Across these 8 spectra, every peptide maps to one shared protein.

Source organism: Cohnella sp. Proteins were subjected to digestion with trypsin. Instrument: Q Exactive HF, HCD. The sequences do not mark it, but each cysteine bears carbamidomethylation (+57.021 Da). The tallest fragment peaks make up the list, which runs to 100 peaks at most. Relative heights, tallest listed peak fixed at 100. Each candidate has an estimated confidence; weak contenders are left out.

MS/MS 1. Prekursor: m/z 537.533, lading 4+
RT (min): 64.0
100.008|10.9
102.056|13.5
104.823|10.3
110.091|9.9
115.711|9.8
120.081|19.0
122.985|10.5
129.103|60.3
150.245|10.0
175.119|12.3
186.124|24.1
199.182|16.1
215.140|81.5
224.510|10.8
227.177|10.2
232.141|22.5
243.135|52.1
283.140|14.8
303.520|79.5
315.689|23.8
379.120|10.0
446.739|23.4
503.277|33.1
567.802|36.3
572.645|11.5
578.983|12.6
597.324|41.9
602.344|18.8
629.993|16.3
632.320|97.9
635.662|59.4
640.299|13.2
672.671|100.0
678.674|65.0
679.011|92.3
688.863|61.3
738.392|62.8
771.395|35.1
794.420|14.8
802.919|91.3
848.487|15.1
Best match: IEDGKEVIEELFDRIEGR [confident]
Fragment assignments:
175.12,y1
232.14,y2
315.69,y5²⁺
446.74,y7²⁺
503.28,y8²⁺
567.80,y9²⁺
632.32,y10²⁺
688.86,y11²⁺
738.39,y12²⁺
802.92,y13²⁺
597.32,y15³⁺
635.66,y16³⁺
678.67,y17³⁺
243.14,b2
771.40,b7
794.42,y13-NH3²⁺
215.14,a2
186.12,int(GK)
102.06,immonium E
120.08,immonium F
679.01,y17³⁺+i

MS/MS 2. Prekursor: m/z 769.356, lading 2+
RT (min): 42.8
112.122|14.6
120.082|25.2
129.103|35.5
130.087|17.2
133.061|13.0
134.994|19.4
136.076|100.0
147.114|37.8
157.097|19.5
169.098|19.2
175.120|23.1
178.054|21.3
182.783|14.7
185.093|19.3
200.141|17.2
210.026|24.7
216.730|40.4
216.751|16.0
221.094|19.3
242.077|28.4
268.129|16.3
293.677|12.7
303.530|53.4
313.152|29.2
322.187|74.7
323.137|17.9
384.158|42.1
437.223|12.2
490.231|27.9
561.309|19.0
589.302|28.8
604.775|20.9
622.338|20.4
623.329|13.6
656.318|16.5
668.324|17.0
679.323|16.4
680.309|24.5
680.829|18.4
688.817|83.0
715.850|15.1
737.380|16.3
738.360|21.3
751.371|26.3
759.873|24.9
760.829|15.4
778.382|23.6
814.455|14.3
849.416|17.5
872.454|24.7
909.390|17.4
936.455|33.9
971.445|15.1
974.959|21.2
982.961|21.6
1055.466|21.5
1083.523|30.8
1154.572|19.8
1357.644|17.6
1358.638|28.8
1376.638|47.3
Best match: YGYAFSAGM[Oxidation]GAEAVK [confident]
Fragment assignments:
147.11,y1
778.38,y8
849.42,y9
936.46,y10
1083.52,y11
221.09,b2
384.16,b3
129.10,y1-H2O
130.09,y1-NH3
872.45,y10-CH4SO
120.08,immonium F
136.08,immonium Y

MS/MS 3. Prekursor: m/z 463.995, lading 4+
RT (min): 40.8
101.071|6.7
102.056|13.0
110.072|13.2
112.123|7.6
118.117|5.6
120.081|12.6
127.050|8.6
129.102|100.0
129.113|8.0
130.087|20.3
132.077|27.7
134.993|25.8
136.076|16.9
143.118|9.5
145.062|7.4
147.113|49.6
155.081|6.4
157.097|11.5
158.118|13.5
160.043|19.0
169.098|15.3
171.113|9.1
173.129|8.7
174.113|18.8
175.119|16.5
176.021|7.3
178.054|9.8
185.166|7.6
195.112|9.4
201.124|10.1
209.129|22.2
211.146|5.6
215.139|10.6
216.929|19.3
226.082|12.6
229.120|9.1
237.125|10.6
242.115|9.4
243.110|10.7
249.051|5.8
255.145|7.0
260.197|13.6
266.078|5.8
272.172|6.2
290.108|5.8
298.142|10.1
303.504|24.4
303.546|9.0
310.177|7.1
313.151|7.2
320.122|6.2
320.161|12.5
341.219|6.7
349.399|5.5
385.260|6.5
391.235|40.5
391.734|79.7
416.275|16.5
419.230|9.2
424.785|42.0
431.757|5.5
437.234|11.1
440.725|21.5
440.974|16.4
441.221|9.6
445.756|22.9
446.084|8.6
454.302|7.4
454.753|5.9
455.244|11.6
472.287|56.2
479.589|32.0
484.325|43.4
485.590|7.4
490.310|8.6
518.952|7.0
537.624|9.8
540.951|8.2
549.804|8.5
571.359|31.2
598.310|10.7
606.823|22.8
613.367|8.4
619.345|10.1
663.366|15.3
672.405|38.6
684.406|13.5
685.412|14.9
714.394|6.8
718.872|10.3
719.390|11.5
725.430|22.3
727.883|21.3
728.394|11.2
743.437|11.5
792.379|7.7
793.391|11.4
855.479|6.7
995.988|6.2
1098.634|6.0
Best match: NQGVEINDKHVEVMIK [confident]
Fragment assignments:
147.11,y1
260.20,y2
391.24,y3
490.31,y4
619.35,y5
310.18,y5²⁺
855.48,y7
549.80,y9²⁺
606.82,y10²⁺
663.37,y11²⁺
727.88,y12²⁺
485.59,y12³⁺
537.62,y14³⁺
243.11,b2
129.10,y1-H2O
130.09,y1-NH3
419.23,y7-H2O²⁺
598.31,y10-NH3²⁺
718.87,y12-H2O²⁺
226.08,b2-NH3
101.07,immonium Q
102.06,immonium E
110.07,immonium H

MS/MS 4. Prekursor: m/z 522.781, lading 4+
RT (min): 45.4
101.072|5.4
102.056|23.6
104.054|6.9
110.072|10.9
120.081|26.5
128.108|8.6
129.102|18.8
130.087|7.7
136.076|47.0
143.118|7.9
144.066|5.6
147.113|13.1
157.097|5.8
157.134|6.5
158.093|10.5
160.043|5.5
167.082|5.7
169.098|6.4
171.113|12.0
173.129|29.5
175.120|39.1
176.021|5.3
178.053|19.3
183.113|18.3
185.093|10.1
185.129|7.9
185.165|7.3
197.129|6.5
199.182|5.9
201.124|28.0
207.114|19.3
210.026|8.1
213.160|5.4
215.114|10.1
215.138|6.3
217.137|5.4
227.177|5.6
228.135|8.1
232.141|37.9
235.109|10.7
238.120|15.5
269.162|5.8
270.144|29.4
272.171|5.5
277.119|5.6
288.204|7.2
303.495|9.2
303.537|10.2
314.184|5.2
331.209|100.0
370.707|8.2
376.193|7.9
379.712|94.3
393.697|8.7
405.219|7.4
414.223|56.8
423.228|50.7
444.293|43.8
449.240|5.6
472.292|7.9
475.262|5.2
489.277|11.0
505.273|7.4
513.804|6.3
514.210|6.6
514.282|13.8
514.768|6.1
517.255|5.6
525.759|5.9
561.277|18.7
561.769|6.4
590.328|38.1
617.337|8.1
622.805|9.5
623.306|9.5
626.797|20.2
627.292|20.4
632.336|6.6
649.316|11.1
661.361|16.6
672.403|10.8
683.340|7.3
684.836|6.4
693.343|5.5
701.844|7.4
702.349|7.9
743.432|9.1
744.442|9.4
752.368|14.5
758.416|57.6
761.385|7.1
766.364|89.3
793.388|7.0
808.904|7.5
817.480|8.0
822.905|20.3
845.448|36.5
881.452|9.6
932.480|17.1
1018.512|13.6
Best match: YAFETIRHPETGEIIVGR [confident]
Fragment assignments:
175.12,y1
232.14,y2
331.21,y3
444.29,y4
235.11,b2
881.45,b7
1018.51,b8
622.81,b10²⁺
701.84,b12²⁺
766.36,b13²⁺
822.91,b14²⁺
158.09,y1-NH3
215.11,y2-NH3
314.18,y3-NH3
845.45,y15-NH3²⁺
207.11,a2
102.06,immonium E
110.07,immonium H
120.08,immonium F
136.08,immonium Y
623.31,b10²⁺+i
702.35,b12²⁺+i

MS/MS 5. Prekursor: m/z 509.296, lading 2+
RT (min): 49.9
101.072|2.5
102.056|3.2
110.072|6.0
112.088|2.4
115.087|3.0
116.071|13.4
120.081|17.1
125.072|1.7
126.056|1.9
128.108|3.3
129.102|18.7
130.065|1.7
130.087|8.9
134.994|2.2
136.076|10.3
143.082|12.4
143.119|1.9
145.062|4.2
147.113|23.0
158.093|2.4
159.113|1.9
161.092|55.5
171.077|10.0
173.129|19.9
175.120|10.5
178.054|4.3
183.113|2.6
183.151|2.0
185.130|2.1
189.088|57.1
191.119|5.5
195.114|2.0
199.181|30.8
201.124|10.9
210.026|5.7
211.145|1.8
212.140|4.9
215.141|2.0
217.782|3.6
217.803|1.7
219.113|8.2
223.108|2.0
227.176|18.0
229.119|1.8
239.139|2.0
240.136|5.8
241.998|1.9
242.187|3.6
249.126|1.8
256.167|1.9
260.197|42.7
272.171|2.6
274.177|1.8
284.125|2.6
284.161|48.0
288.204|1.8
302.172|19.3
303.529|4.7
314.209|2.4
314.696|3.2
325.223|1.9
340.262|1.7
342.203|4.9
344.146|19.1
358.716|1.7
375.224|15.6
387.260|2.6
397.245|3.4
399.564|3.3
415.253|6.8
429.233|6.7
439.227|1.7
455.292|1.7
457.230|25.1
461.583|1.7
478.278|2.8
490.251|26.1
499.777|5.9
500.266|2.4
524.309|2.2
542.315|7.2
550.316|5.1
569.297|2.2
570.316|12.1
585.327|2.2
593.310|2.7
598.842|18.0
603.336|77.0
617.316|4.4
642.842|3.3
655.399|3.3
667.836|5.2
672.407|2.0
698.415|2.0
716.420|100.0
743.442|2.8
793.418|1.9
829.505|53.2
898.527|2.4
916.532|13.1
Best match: TSIILDDIK [confident]
Fragment assignments:
147.11,y1
260.20,y2
375.22,y3
490.25,y4
603.34,y5
716.42,y6
358.72,y6²⁺
829.51,y7
916.53,y8
189.09,b2
302.17,b3
415.25,b4
129.10,y1-H2O
130.09,y1-NH3
242.19,y2-H2O
585.33,y5-H2O
698.42,y6-H2O
898.53,y8-H2O
171.08,b2-H2O
284.16,b3-H2O
397.25,b4-H2O
161.09,a2
274.18,a3
387.26,a4
173.13,int(SI-CO)
183.11,int(SI-H2O)
199.18,int(II-CO)
201.12,int(SI)
227.18,int(II)
229.12,int(LD)
314.21,int(SII)
340.26,int(IIL)
342.20,int(ILD)
344.15,int(LDD)
457.23,int(ILDD)

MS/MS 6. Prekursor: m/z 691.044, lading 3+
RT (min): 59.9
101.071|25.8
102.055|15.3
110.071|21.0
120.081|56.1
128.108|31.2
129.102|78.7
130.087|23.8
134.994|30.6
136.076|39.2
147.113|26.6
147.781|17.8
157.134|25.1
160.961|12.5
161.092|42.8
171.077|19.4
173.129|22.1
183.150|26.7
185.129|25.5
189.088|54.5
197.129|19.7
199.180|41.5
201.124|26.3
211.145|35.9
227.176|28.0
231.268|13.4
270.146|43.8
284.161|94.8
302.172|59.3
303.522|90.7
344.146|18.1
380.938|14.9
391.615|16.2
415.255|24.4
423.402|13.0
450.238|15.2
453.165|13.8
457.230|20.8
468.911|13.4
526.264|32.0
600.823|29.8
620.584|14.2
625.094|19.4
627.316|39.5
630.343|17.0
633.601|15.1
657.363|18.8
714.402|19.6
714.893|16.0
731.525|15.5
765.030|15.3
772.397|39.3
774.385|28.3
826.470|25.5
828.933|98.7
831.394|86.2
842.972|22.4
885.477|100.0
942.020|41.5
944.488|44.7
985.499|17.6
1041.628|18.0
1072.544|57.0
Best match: TSIILDDIKQLGFTYSTR [confident]
Fragment assignments:
526.26,y4
627.32,y5
774.39,y6
831.39,y7
944.49,y8
1072.54,y9
600.82,y10²⁺
657.36,y11²⁺
772.40,y13²⁺
828.93,y14²⁺
885.48,y15²⁺
942.02,y16²⁺
189.09,b2
302.17,b3
415.26,b4
171.08,b2-H2O
284.16,b3-H2O
714.40,b13-NH3²⁺
161.09,a2
173.13,int(SI-CO)
199.18,int(II-CO)
201.12,int(SI)
227.18,int(II)
344.15,int(LDD)
457.23,int(ILDD)
101.07,immonium Q
120.08,immonium F
136.08,immonium Y

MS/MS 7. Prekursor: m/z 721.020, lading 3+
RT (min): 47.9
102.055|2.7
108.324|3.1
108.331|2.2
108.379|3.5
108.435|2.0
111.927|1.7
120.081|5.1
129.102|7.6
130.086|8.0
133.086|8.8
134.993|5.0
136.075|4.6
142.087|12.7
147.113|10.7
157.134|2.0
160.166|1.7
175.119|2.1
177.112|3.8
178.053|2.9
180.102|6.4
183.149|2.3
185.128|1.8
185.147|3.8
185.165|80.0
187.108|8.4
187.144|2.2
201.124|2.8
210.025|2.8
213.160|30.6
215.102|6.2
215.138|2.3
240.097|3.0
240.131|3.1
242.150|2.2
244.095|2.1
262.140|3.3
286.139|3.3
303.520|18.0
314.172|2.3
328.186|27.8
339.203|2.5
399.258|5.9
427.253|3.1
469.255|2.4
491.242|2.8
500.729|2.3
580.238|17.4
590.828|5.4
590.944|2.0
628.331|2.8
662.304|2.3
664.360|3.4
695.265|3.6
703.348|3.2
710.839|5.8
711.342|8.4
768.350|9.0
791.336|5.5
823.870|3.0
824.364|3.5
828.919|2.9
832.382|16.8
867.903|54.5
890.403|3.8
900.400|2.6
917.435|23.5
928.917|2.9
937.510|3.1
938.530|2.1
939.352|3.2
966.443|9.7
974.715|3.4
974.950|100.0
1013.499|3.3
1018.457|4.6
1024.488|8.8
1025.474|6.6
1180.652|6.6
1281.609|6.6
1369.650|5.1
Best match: LVDVAQDVIVREEDCGTDK [confident]
Fragment assignments:
147.11,y1
262.14,y2
580.24,y5
695.27,y6
710.84,y12²⁺
768.35,y13²⁺
832.38,y14²⁺
867.90,y15²⁺
917.44,y16²⁺
974.95,y17²⁺
1024.49,y18²⁺
213.16,b2
328.19,b3
427.25,b4
129.10,y1-H2O
130.09,y1-NH3
823.87,y14-NH3²⁺
966.44,y17-NH3²⁺
185.17,a2
399.26,a4
187.11,int(VD-CO)
215.10,int(VD)
286.14,int(DVA)
314.17,int(VDV)
102.06,immonium E
711.34,y12²⁺+i

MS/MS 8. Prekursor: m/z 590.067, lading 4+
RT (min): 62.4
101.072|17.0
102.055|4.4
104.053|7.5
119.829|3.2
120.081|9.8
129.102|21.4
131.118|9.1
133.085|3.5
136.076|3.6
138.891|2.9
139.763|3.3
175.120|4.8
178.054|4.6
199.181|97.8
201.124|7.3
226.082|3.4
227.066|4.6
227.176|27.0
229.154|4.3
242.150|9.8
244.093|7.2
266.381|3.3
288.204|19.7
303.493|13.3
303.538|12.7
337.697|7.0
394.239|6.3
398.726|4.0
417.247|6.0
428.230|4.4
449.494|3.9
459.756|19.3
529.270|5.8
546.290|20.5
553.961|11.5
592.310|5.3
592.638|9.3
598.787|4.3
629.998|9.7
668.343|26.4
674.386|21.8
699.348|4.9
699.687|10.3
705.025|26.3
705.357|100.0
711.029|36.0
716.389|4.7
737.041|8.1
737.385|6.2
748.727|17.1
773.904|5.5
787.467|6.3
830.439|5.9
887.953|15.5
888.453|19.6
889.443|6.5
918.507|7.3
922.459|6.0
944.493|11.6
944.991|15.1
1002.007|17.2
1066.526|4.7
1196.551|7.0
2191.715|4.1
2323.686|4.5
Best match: LLQDIDLDRELDMLKEELR [confident]
Fragment assignments:
175.12,y1
288.20,y2
417.25,y3
546.29,y4
674.39,y5
337.70,y5²⁺
787.47,y6
394.24,y6²⁺
918.51,y7
459.76,y7²⁺
716.39,y11²⁺
773.90,y12²⁺
830.44,y13²⁺
553.96,y13³⁺
887.95,y14²⁺
592.31,y14³⁺
944.49,y15²⁺
630.00,y15³⁺
1002.01,y16²⁺
668.34,y16³⁺
711.03,y17³⁺
748.73,y18³⁺
227.18,b2
529.27,y4-NH3
199.18,a2
242.15,int(LQ)
244.09,int(QD)
101.07,immonium Q
102.06,immonium E
104.05,immonium M
888.45,y14²⁺+i
944.99,y15²⁺+i

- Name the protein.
  DNA-directed RNA polymerase subunit beta' (rpoC, A0ABT6T964, Cohnella hashimotonis).

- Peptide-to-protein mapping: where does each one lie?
  YGYAFSAGMGAEAVK (162-176), LLQDIDLDRELDMLKEELR (178-196), TSIILDDIK (637-645), TSIILDDIKQLGFTYSTR (637-654), LVDVAQDVIVREEDCGTDK (805-823), IEDGKEVIEELFDRIEGR (830-847), YAFETIRHPETGEIIVGR (848-865), NQGVEINDKHVEVMIK (1057-1072).

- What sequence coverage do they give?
  The protein has 1205 residues and they cover 123 of them (10%).